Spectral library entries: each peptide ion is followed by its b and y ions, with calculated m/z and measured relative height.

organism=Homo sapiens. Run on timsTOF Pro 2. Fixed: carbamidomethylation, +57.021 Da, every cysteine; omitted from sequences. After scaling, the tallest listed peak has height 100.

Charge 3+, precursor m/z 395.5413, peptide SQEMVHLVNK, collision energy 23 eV
216.098; 49% <b2>
261.156; 38% <y2>
305.687; 79% <y5++>
345.140; 66% <b3>
355.221; 73% <y6++>
360.224; 65% <y3>
420.742; 100% <y7++>
473.308; 56% <y4>
476.181; 52% <b4>
485.263; 82% <y8++>
549.292; 76% <y9++>
610.367; 48% <y5>
709.436; 61% <y6>
712.308; 40% <b6>
825.392; 63% <b7>
840.476; 20% <y7>

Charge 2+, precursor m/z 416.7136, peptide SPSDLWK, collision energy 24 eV
333.192; 100% <y2>
387.151; 77% <b4>
446.276; 78% <y3>
500.235; 64% <b5>
561.303; 55% <y4>
648.335; 34% <y5>
686.314; 41% <b6>
745.388; 100% <y6>

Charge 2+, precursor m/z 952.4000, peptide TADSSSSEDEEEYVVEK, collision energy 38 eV
276.155; 94% <y2>
288.119; 68% <b3>
375.224; 69% <y3>
462.183; 79% <b5>
474.292; 67% <y4>
549.215; 30% <b6>
636.247; 40% <b7>
637.356; 12% <y5>
765.290; 100% <b8>
766.398; 52% <y6>
880.317; 60% <b9>
895.441; 25% <y7>
1009.359; 11% <b10>
1024.483; 33% <y8>
1139.510; 10% <y9>
1267.444; 10% <b12>
1268.553; 44% <y10>
1355.585; 41% <y11>
1430.508; 43% <b13>
1442.617; 58% <y12>
1529.576; 27% <b14>

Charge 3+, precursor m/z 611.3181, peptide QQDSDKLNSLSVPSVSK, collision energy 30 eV
259.153; 56% <y5++>
517.298; 100% <y5>
616.366; 58% <y6>
703.398; 31% <y7>
788.415; 84% <y15++>
815.389; 56% <b7>
903.515; 21% <y9>
1017.557; 25% <y10>

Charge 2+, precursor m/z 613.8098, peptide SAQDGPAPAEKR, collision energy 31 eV
303.214; 33% <y2>
402.162; 33% <b4>
459.183; 20% <b5>
503.294; 20% <y4>
556.236; 7% <b6>
600.346; 100% <y5>
627.273; 36% <b7>
671.383; 23% <y6>
724.326; 34% <b8>
768.436; 42% <y7>
825.458; 19% <y8>
924.406; 7% <b10>
940.485; 14% <y9>
1052.501; 23% <b11>

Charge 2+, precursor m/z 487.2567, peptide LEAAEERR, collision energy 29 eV
243.134; 93% <b2>
314.171; 71% <b3>
331.220; 100% <y2>
385.208; 14% <b4>
460.263; 71% <y3>
514.251; 37% <b5>
589.305; 52% <y4>
643.293; 58% <b6>
660.342; 82% <y5>
731.379; 93% <y6>
799.394; 7% <b7>
860.422; 99% <y7>

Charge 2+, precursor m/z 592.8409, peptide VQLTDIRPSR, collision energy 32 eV
228.134; 64% <b2>
341.218; 55% <b3>
359.204; 36% <y3>
515.305; 48% <y4>
557.293; 100% <b5>
628.389; 38% <y5>
670.377; 38% <b6>
743.416; 42% <y6>
826.478; 40% <b7>
844.464; 48% <y7>
957.548; 57% <y8>
1010.563; 42% <b9>
1085.606; 20% <y9>

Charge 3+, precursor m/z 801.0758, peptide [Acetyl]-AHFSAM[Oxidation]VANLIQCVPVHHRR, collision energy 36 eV
751.350; 30% <b13++>
800.436; 58% <y13++>
800.884; 88% <b14++>
801.459; 50% <y6>
802.355; 41% <b7>
849.411; 26% <b15++>
923.488; 100% <y15++>
959.007; 42% <y16++>
967.474; 18% <b17++>
1002.523; 74% <y17++>
1144.586; 18% <y19++>
1341.662; 16% <b12>